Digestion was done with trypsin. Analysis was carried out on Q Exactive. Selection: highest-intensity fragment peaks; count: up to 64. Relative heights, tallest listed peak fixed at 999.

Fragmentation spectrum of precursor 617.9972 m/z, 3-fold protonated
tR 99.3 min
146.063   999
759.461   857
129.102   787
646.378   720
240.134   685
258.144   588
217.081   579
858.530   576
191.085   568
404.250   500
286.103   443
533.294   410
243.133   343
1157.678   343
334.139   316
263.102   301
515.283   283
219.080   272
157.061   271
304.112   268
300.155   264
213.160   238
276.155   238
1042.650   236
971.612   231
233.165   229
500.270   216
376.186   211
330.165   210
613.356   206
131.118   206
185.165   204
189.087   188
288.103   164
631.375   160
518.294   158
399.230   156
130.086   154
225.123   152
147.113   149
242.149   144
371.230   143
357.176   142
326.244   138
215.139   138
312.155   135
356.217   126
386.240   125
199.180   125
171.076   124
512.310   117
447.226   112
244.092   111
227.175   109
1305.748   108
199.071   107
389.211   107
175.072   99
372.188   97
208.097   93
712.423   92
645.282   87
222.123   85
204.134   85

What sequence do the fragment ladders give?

Precursor: m/z 617.9972; charge: 3+; neutral mass: 1850.970 Da.

From the C-terminus, the y series, with water plus one proton (19.018) as its origin:
y1 147.113: +128.095 = K
y2 276.155: +129.042 = E
y3 404.250: +128.095 = K
y4 533.294: +129.044 = E
y5 646.378: +113.084 = L/I
y6 759.461: +113.083 = L/I
y7 858.530: +99.069 = V
y8 971.612: +113.082 = L/I
y9 1042.650: +71.038 = A
y10 1157.678: +115.028 = D
From the last y ion to the whole peptide (MH+): 694.30 = a gap (residues unknown)

These singly charged ions give only part of the sequence: [694.30 Da]DALVLLEKEK. Any L could be I.

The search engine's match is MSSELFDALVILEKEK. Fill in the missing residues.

694.30 Da is MSSELF, whose residues add up to 694.300.
The whole peptide comes to 1850.970 Da, against 1850.970 measured.

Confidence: confident
Peak identities: {"147.113": "y1", "276.155": "y2", "404.250": "y3", "533.294": "y4", "646.378": "y5", "759.461": "y6", "858.530": "y7", "971.612": "y8", "1042.650": "y9", "1157.678": "y10", "219.080": "b2", "129.102": "y1-H2O", "130.086": "y1-NH3", "258.144": "y2-H2O", "386.240": "y3-H2O", "515.283": "y4-H2O", "371.230": "y6-H2O++", "288.103": "b3-H2O", "191.085": "a2", "286.103": "internal SSE-H2O", "300.155": "internal DAL", "304.112": "internal SSE", "312.155": "internal SEL-H2O", "326.244": "internal LVI", "330.165": "internal SEL", "334.139": "internal FDA", "356.217": "internal ILE", "376.186": "internal LFD", "447.226": "internal LFDA", "500.270": "internal LEKE"}